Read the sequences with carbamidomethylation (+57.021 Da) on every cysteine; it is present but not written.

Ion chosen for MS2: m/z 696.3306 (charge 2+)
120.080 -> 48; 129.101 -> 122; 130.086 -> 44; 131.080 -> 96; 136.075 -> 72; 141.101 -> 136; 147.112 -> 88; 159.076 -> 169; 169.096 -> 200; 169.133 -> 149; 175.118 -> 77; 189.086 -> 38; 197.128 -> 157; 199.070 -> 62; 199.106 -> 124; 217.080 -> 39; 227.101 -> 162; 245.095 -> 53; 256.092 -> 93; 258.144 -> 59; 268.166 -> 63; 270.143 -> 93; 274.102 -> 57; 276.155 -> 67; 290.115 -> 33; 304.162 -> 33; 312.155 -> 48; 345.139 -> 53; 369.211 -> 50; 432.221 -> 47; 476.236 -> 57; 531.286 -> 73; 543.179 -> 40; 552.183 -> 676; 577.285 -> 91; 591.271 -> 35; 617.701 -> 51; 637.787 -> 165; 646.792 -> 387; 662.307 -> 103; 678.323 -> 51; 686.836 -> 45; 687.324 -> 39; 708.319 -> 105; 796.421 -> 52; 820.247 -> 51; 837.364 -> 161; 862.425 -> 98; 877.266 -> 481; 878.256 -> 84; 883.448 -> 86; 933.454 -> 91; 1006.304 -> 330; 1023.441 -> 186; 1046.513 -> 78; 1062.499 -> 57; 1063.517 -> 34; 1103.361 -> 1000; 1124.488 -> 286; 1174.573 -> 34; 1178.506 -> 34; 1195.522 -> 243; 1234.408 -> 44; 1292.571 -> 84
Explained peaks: y1 +K at 147.112 | y2 +E at 276.155 | y4 +AE at 476.236 | y5 +T at 577.285 | y6 +M at 708.319 | y7 +E at 837.364 | y8 +W at 1023.441 | y9 +T at 1124.488 | y10 +A at 1195.522 | y11 +P at 1292.571 | y11++ at 646.792 | b2 +VP at 197.128 | b3 +A at 268.166 | b4 +T at 369.211 | y1-H2O at 129.101 | y1-NH3 at 130.086 | y2-H2O at 258.144 | y10-NH3 at 1178.506 | y11-H2O++ at 637.787 | a2 at 169.133 | p-H2O++ at 687.324 | int. PAT at 270.143
Best candidate: VPATWEMTAEEK
Probability correct: 99%
Modifications: none
Elemental formula: C61H94N14O21S
Theoretical neutral mass: 1390.6439 Da
Precursor mass error: +2.0 ppm
Intensity explained: 34%
Cleavages seen: 10 of 11
Protein match: peptidylprolyl isomerase (fkb-6, O45418)
Protein positions: 239-250
Species: Caenorhabditis elegans
Order not fixed by the main ion series: A9-E10

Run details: The sample material stems from Caenorhabditis elegans. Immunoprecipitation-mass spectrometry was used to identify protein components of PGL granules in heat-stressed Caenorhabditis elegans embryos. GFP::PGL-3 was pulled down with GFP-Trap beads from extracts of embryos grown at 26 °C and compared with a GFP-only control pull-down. Conditions of this sample: material: embryos; treatment: heat stress (26 °C); extract: GFP-Trap immunoprecipitation. The protease here was trypsin. The peptide ions were fragmented by HCD; the mass spectrometer was Orbitrap Exploris 480.